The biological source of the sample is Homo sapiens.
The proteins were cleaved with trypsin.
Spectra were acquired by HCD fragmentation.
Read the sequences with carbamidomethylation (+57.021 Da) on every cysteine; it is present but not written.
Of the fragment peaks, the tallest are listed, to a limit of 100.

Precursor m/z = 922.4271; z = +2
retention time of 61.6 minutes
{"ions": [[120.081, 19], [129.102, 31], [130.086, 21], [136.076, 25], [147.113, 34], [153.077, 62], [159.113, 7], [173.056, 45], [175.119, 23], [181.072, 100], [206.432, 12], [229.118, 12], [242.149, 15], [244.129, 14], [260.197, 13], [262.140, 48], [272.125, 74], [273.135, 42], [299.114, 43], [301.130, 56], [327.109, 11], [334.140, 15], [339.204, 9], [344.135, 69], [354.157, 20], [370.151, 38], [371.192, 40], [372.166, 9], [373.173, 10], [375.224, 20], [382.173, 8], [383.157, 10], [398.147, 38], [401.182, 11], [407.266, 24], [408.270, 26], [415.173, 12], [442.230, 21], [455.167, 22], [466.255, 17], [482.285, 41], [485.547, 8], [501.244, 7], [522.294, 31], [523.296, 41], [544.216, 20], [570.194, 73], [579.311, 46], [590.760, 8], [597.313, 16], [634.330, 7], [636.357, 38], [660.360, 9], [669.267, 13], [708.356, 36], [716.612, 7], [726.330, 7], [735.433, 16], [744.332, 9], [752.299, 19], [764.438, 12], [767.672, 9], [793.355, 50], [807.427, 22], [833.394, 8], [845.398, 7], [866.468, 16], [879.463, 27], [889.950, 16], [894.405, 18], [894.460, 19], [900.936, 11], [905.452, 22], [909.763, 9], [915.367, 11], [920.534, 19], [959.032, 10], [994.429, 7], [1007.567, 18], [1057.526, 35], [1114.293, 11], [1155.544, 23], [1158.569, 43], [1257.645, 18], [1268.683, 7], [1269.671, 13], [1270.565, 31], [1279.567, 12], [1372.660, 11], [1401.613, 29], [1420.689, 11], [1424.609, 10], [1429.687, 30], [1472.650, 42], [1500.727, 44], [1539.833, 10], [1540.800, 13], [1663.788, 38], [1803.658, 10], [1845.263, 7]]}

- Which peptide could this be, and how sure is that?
  - (carb)-HYAGDVTYSVEGFIDK (99%)

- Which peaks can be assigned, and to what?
  y1 147.113
y2 262.140
y3 375.224
y4 522.294
y5 579.311
y6 708.356
y7 807.427
y8 894.460
y9 1057.526
y10 1158.569
y11 1257.645
y12 1372.660
y13 1429.687
y14 1500.727
y15 1663.788
b1 181.072
b2 344.135
b3 415.173
y1-H2O 129.102
y1-NH3 130.086
y2-H2O 244.129
a1 153.077
int(GDV) 272.125
int(EGF) 334.140
int(GDVT) 373.173
imm(F) 120.081
imm(Y) 136.076

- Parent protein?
  Unconventional myosin-Ig (MYO1G, B0I1T2), residues 519 to 534.

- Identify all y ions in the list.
  y1, y2, y3, y4, y5, y6, y7, y8, y9, y10, y11, y12, y13, y14 and y15.